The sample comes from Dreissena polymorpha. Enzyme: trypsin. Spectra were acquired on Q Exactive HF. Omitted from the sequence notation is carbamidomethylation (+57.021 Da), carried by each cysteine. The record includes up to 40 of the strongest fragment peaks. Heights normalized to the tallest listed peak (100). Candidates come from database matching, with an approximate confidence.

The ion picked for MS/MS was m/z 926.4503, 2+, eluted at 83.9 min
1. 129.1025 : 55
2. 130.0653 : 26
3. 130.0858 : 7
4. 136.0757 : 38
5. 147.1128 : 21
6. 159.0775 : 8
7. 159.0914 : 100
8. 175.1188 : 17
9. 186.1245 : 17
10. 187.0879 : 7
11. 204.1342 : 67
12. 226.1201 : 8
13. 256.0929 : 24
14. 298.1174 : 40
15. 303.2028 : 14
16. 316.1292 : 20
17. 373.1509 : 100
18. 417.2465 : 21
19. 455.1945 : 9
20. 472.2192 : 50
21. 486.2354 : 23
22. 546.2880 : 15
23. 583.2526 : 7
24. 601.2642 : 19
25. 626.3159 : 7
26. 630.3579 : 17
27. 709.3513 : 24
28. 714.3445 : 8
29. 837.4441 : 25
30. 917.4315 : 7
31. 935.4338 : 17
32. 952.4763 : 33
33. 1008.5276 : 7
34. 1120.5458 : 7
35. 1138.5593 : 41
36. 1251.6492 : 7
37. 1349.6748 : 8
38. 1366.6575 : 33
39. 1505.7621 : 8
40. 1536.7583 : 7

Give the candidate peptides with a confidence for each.
[Acetyl]-SWGLDLWDKYENVGK
Assignment confidence: 99%

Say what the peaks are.
imm. W 159.0914, b3 373.1509, y2 204.1342, y1-H2O 129.1025, internal WGLD 472.2192, y9 1138.5593, b2-H2O 298.1174, imm. Y 136.0757, y11 1366.6575, y8 952.4763, y7 837.4441, y6 709.3513, b4 486.2354, y1 147.1128, y4 417.2465, b2 316.1292, b5 601.2642, y2-H2O 186.1245, y5 546.2880, y3 303.2028, b6 714.3445, y1-NH3 130.0858, y13 1536.7583, y10 1251.6492, y9-H2O 1120.5458, y10++ 626.3159, b5-H2O 583.2526

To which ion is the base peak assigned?
Ion: imm. W. m/z: 159.0914. Corresponds to the immonium ion of tryptophan.

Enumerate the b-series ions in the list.
b2, b3, b4, b5 and b6.